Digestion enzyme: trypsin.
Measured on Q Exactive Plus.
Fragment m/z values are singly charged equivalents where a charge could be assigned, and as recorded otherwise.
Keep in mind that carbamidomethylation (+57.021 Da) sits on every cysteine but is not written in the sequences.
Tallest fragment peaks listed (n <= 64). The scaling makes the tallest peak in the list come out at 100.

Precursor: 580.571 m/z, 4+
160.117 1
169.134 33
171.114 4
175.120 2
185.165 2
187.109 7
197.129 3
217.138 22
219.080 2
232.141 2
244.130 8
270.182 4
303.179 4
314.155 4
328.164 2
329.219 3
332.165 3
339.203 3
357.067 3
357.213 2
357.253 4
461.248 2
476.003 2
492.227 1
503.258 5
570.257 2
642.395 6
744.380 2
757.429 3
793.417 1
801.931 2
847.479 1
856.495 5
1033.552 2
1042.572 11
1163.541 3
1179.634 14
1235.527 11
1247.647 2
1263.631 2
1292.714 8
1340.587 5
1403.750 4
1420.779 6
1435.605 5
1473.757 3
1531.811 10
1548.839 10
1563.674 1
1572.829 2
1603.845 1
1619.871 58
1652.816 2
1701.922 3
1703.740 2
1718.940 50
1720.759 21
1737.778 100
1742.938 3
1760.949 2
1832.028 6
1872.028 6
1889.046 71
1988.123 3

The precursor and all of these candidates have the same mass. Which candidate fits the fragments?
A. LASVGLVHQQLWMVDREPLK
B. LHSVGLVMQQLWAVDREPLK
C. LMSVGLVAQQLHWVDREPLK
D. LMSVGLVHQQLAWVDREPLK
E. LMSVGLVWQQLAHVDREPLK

C, peptide LMSVGLVAQQLHWVDREPLK. Matched ions (b and y): 4 for A, 4 for B, 15 for C, 11 for D and 10 for E.

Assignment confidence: 99%
What each peak is: [(171.11, "GL internal"), (187.11, "SV internal"), (217.14, "a2"), (219.08, "MS internal"), (244.13, "SVG internal"), (270.18, "VGL internal"), (314.16, "b3-H2O"), (328.16, "AQQ internal"), (332.17, "b3"), (357.21, "SVGL internal"), (357.25, "y3"), (642.40, "y5"), (757.43, "y6"), (801.93, "y13-NH3++"), (856.50, "y7"), (1042.57, "y8"), (1179.63, "y9"), (1292.71, "y10"), (1403.75, "y11-NH3"), (1420.78, "y11"), (1531.81, "y12-NH3"), (1548.84, "y12"), (1619.87, "y13"), (1701.92, "y14-NH3"), (1718.94, "y14"), (1832.03, "y15"), (1872.03, "y16-NH3"), (1889.05, "y16"), (1988.12, "y17")]